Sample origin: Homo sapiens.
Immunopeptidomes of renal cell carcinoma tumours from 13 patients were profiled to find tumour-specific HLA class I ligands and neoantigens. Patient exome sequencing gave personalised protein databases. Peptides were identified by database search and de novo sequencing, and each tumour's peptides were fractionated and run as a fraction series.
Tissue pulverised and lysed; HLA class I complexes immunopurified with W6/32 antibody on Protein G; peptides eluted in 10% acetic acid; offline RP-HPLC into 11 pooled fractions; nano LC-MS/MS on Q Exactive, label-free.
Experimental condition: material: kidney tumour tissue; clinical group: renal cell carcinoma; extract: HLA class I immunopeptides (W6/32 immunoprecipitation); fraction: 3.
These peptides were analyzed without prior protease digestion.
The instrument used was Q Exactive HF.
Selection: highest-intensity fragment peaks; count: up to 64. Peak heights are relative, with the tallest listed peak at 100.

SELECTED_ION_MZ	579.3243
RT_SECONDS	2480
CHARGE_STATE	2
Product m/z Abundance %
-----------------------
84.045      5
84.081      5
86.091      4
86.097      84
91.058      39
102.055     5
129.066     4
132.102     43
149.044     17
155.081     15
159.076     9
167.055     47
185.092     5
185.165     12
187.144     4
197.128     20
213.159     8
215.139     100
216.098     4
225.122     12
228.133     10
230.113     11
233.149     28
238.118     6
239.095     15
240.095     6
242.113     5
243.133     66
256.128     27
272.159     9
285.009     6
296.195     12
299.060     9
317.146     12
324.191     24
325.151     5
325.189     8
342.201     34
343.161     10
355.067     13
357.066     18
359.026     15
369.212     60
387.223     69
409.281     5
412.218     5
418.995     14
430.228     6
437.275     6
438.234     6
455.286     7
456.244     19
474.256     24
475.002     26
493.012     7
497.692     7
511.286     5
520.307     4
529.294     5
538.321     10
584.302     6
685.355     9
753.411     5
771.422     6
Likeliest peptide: EIVLTQSPGTL, probability 0.99
PTMs: none
Molecular formula: C51H88N12O18
Precursor mass error: +0.1 ppm
Matched intensity: 69%
Bond coverage: 7 of 10
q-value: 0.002
Source protein: Immunoglobulin kappa variable 3-20 (IGKV3-20, P01619)
Residues: 21-31
Measured neutral mass: 1156.634 Da
Order taken from the database: E1-I2, T5-Q6, P8-G9
Peak annotations: 132.102 (y1), 233.149 (y2), 387.223 (y4), 474.256 (y5), 243.133 (b2), 342.201 (b3), 455.286 (b4), 771.422 (b7), 272.159 (y3-H2O), 369.212 (y4-H2O), 456.244 (y5-H2O), 584.302 (y6-H2O), 685.355 (y7-H2O), 225.122 (b2-H2O), 324.191 (b3-H2O), 437.275 (b4-H2O), 538.321 (b5-H2O), 753.411 (b7-H2O), 102.055 (a1), 215.139 (a2), 155.081 (int PG), 159.076 (int GT), 185.092 (int SP), 185.165 (int IV-CO), 213.159 (int IV), 216.098 (int QS), 230.113 (int TQ), 238.118 (int PGT-H2O), 242.113 (int SPG), 256.128 (int PGT), 317.146 (int TQS), 343.161 (int SPGT), 430.228 (int LTQS), 84.045 (E-H2O immonium), 86.097 (L/I immonium)